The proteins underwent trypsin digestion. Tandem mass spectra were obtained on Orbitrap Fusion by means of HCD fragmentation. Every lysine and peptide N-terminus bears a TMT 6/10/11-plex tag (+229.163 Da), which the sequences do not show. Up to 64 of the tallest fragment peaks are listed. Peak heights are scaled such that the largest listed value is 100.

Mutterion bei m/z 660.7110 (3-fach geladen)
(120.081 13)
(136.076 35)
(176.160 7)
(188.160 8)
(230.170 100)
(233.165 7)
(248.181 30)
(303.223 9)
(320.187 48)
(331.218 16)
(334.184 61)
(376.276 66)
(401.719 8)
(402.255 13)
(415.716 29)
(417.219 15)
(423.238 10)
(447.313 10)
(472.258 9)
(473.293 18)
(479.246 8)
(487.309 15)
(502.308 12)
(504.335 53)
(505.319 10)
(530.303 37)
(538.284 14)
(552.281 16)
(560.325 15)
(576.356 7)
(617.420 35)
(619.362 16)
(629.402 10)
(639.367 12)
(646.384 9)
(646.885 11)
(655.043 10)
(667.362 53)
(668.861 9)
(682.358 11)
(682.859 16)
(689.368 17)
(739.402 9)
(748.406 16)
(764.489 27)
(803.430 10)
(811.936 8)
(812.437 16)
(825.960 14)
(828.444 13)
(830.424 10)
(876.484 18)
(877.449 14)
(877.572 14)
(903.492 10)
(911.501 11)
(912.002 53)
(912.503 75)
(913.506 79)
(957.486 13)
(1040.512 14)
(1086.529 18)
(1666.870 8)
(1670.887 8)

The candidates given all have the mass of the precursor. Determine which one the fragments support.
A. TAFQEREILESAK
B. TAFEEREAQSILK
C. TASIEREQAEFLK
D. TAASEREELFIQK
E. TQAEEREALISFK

The answer is D. Matched fragment ions of the b and y series: 4 for A, 3 for B, 3 for C, 14 for D and 3 for E.

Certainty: 99%
Explained peaks:
ion	m/z
y1	376.276
y2	504.335
y3	617.420
y4	764.489
y5	877.572
y8^2	646.384
b1	331.218
b2	402.255
b3	473.293
b4	560.325
b5	689.368
b6^2	423.238
b8^2	552.281
b10^2	682.358
y2-NH3	487.309
b6-NH3	828.444
b7-NH3	957.486
b7-NH3^2	479.246
b8-NH3	1086.529
a1	303.223
immonium F	120.081
cleaved tag	230.170
y8^2+i	646.885
b10^2+i	682.859